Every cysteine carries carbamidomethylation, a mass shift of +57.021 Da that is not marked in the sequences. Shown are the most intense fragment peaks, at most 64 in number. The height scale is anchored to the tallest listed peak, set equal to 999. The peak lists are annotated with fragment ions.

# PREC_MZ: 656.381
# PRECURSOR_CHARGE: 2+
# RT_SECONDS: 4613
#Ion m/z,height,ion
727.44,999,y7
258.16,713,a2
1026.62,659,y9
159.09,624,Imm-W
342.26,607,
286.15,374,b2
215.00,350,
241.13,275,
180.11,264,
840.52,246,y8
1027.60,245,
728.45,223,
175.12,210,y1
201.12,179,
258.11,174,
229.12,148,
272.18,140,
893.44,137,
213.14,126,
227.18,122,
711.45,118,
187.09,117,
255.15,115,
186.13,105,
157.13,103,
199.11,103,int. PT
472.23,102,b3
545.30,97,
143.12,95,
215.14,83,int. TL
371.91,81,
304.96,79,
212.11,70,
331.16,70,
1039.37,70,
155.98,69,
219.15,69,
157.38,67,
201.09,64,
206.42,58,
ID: WVWLPTLLAGR
ID confidence: 0.90
Elemental formula: C65H98N16O13
Calculated mass: 1310.7499 Da
Cleavages seen: 4 of 10
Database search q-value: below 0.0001

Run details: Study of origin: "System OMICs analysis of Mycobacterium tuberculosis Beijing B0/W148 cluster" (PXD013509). The sample was obtained from Mycobacterium tuberculosis. Sample details: material: cells; medium: Middlebrook 7H9 with OADC; extract: whole-cell lysate, in-gel trypsin digest. Protein digestion was performed with trypsin. Tandem mass spectra were obtained on Q Exactive.